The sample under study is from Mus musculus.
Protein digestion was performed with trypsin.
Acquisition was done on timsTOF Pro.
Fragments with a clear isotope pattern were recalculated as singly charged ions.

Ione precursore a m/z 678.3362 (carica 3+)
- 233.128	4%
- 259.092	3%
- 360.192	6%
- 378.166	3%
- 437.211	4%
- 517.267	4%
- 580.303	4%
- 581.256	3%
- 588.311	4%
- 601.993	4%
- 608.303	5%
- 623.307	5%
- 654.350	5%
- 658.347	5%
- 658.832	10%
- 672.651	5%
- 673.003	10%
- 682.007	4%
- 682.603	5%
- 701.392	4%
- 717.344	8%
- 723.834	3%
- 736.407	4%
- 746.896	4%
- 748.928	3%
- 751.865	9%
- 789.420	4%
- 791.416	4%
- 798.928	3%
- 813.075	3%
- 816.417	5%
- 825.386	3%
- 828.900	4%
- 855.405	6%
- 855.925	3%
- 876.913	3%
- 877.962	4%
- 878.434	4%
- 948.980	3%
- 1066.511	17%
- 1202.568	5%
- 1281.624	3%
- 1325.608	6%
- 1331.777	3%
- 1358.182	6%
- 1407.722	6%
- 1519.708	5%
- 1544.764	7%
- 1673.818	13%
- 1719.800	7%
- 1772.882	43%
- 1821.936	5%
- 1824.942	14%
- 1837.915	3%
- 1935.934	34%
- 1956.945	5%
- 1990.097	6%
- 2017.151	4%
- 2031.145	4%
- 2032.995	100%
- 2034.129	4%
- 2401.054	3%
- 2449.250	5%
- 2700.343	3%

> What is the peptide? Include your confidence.
PYVELDLHSYDLGIENR
Estimated probability: 0.99
Not ruled out: none in contention

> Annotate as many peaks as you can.
a2: 233.128
b3: 360.192
y5: 588.311
y11^2: 658.832
p-NH3^3: 672.651
y6: 701.392
b6: 717.344
b13^2: 751.865
y7: 816.417
y14-NH3^2: 828.900
y15-NH3^2: 878.434
y9: 1066.511
y13: 1544.764
y14: 1673.818
y15: 1772.882
y16: 1935.934
p: 2032.995

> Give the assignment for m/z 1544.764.
The peak at m/z 1544.764 belongs to y13, i.e. the last 13 residues (LDLHSYDLGIENR), charge 1+.